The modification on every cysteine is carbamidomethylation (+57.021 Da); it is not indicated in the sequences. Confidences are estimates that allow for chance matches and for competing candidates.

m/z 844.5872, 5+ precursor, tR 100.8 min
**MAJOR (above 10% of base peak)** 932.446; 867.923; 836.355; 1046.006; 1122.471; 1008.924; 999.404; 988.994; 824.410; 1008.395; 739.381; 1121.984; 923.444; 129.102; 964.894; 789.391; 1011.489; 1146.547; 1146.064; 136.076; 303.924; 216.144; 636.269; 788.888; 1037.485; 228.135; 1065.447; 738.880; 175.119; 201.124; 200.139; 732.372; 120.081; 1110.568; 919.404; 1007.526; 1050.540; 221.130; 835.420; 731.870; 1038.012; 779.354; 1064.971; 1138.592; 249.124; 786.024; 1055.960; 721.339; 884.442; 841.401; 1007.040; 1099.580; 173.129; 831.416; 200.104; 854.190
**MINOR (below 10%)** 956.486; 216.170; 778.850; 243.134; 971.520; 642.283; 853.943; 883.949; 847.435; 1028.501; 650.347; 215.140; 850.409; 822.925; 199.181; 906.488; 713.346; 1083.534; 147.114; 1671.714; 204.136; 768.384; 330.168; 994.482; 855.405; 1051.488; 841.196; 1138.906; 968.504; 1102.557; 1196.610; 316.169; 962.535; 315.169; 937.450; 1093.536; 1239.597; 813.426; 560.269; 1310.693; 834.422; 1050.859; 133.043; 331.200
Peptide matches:
  AQSSCHDKLDWLDDPCSLNIESANYAEHWCSLLKR (99%)
Formula: C180H272N52O60S3 | Theoretical neutral mass: 4217.8993 Da | Bonds covered: 17 of 34 | Protein: Mucin-2 (Muc2, Q80Z19) | Residues: 557-591 | Taxon: Mus musculus | Measured neutral mass: 4217.900 Da
Ions assigned:
* 932.446 = y15++
* 867.923 = y14++
* 836.355 = b14++
* 1046.006 = y17++
* 999.404 = b17-H2O++
* 988.994 = y16++
* 824.410 = y13++
* 1008.395 = b17++
* 1121.984 = b19++
* 923.444 = y15-H2O++
* 964.894 = b16++
* 789.391 = y12++ isotope
* 1146.064 = y19++
* 136.076 = Imm-Y
* 788.888 = y12++
* 1037.485 = y17-NH3++
* 228.135 = int LN
* 175.119 = y1
* 201.124 = int SL
* 200.139 = y3-NH3++
* 732.372 = y11++ isotope
* 731.870 = y11++
* 779.354 = b13++ isotope
* 1064.971 = b18++
* 786.024 = b20+++
* 1055.960 = b18-H2O++
* 721.339 = b12++
* 841.401 = parent-NH3^5 isotope
* 1099.580 = y8
* 173.129 = int SL-CO
* 200.104 = b2
* 778.850 = b13++
* 243.134 = int IE
* 650.347 = y10++
* 215.140 = int IE-CO
* 1671.714 = b14
* 330.168 = int IES
* 841.196 = parent-NH3^5
* 1102.557 = y18++
* 962.535 = y7
* 315.169 = int SLN
* 1093.536 = y18-H2O++
* 133.043 = Imm-C(cam)

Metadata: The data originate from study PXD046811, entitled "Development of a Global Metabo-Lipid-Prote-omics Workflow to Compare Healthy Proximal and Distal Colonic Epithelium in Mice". Sampled organism(s): Mus musculus. MTBE/MeOH/NH4Cl extraction; protein pellet lysed in urea, reduced, alkylated, trypsin digested, C18 desalted; nanoLC Q Exactive HF-X, DDA, positive mode. The sample: genotype: wild type; health: healthy. Proteins were proteolysed with trypsin. Measured on Q Exactive HF-X (HCD).